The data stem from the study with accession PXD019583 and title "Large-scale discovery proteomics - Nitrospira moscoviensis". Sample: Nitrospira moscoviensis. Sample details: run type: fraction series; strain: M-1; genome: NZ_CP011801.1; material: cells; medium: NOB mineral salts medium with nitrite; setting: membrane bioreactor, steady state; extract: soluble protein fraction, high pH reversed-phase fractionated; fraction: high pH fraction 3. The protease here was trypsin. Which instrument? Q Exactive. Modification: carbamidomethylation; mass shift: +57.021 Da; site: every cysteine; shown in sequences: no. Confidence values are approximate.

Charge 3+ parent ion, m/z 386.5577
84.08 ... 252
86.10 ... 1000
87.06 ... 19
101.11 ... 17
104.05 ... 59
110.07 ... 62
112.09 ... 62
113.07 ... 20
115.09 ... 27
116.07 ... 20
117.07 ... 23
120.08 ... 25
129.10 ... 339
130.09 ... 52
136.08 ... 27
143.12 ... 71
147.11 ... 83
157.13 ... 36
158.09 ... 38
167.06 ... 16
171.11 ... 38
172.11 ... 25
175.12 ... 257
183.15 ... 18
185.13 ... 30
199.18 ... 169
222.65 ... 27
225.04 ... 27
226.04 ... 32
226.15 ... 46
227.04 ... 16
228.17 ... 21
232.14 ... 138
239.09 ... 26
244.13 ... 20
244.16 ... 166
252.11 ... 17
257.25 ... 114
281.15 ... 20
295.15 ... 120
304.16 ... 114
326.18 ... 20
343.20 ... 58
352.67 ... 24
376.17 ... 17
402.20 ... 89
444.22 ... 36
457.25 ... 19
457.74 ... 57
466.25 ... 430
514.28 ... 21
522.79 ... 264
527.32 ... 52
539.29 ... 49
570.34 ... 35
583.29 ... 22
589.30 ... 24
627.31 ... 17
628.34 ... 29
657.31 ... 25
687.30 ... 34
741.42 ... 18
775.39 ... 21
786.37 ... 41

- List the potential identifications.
  IIKVDREER
Match confidence: 0.99

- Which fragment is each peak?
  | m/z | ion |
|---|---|
| 84.08 | imm K-17 |
| 86.10 | imm L/I |
| 101.11 | imm K |
| 112.09 | imm R-17 |
| 158.09 | y1-17 |
| 175.12 | y1 |
| 199.18 | a2 |
| 228.17 | internal-KV |
| 295.15 | y4^2 |
| 304.16 | y2 |
| 352.67 | y5^2 |
| 402.20 | y6^2 |
| 457.25 | y7-18^2 |
| 457.74 | y7-17^2 |
| 466.25 | y7^2 |
| 514.28 | y8-17^2 |
| 522.79 | y8^2 |
| 589.30 | y4 |
| 687.30 | y5-17 |
| 786.37 | y6-17 |

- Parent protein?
  Small ribosomal subunit protein bS1 (rpsA, A0A0K2G782), residues 514 to 522.

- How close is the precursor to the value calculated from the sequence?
  That is an error of -4.4 ppm, since the calculated m/z is 386.5594.

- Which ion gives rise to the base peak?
  The m/z 86.10 peak is imm L/I, meaning the immonium ion of leucine or isoleucine.

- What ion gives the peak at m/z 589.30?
  m/z 589.30 is due to y4, that is, the last 4 residues (REER), charge 1+.